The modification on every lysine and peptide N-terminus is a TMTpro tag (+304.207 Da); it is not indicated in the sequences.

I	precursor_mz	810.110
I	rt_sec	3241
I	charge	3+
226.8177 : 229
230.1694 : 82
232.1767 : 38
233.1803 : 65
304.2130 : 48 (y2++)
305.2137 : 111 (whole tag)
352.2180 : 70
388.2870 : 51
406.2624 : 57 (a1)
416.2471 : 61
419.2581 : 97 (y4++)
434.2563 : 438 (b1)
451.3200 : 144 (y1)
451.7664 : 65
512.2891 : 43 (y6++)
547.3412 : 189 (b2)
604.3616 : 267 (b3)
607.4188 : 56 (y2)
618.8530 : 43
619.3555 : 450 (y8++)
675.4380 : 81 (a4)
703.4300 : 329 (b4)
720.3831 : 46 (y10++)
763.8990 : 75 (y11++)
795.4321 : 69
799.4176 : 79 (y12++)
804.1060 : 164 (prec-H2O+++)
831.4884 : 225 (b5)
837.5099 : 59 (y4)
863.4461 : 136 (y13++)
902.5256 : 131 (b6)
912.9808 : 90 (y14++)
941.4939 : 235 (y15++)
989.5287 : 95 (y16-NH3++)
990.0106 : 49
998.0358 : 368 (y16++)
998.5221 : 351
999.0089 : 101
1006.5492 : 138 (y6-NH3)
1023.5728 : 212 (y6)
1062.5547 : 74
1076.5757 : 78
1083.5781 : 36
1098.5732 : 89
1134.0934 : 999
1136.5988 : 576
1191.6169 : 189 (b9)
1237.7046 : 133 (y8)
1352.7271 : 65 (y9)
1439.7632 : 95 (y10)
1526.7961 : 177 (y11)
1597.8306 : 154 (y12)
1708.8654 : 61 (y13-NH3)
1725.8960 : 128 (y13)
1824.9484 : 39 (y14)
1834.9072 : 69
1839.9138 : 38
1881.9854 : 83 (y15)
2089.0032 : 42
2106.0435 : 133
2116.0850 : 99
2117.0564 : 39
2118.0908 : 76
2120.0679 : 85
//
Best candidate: ELGVQASSDTIGETERK (firm)
Modified residues: only the fixed ones
Elemental formula: C90[13C]14H176N24[15N]4O37
Theoretical neutral mass: 2427.3102 Da
Explained intensity: 60%
Cleavages seen: 13 of 16
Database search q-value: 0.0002
Precursor neutral mass: 2427.308 Da

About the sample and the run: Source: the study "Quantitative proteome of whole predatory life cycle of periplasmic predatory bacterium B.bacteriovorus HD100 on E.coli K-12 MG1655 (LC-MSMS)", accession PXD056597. The sample was prepared from Bdellovibrio bacteriovorus HD100. Sample conditions: strain: HD100 and K-12 MG1655; material: cell pellet; genotype: wild type; medium: Ca/HEPES buffer. The proteins underwent trypsin digestion. Mass spectrometer: Orbitrap Fusion Lumos.